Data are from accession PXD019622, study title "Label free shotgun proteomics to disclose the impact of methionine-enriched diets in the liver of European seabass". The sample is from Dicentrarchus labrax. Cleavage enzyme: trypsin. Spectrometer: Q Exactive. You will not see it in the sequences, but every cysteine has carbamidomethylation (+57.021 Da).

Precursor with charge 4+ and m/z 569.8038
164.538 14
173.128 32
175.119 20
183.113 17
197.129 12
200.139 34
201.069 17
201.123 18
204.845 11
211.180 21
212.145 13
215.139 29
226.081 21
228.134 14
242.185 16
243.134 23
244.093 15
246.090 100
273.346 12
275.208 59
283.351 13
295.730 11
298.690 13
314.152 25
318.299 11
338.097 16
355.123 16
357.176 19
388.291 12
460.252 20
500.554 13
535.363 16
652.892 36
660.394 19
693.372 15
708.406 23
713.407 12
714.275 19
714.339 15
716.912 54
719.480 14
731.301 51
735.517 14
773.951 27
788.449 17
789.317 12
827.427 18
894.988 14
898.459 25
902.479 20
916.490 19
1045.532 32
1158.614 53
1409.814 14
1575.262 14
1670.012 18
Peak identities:
275.208: y2
388.291: y3
535.363: y4
719.480: y6
716.912: y12++
894.988: y15++
246.090: b2
731.301: b6
714.275: b6-NH3
357.176: int(NIE)
Leading candidate: MNIENEIEAVREELAFLKK
Confidence: 0.90
Alternatives: -
Calculated monoisotopic mass: 2275.1882 Da
Intensity explained: 29%
Bonds covered: 8 of 18
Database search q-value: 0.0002
Measured neutral mass: 2275.186 Da